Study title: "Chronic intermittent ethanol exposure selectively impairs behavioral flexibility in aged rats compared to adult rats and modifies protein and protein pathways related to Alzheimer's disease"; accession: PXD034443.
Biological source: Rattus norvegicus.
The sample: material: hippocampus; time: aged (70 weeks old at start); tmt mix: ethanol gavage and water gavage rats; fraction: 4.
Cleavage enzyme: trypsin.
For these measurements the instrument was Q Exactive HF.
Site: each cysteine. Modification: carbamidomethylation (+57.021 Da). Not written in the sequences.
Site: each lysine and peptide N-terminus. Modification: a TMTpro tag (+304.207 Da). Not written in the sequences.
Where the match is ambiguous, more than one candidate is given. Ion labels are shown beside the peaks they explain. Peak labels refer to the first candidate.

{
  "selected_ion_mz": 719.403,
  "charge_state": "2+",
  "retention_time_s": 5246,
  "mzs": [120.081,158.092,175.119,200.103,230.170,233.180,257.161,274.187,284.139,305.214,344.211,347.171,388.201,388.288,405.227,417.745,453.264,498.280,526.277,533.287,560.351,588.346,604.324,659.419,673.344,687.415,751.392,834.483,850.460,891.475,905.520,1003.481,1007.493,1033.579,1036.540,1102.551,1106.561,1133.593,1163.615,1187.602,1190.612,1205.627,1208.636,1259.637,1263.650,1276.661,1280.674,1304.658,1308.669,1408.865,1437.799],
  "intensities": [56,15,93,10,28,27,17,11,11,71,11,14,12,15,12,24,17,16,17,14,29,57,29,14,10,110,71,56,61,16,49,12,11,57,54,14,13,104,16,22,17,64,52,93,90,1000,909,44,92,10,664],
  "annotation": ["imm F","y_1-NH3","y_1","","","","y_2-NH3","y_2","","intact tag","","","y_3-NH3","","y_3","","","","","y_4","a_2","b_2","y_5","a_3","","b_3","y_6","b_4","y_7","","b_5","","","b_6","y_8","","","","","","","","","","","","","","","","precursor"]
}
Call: PWVFAQMVR 0.99
Modified residues: only the fixed ones
Bonds covered: 8 of 8
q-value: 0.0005
From protein: Synapsin-1 (Syn1, P09951)
Taxon: Rattus norvegicus
Order not fixed by the main ion series: none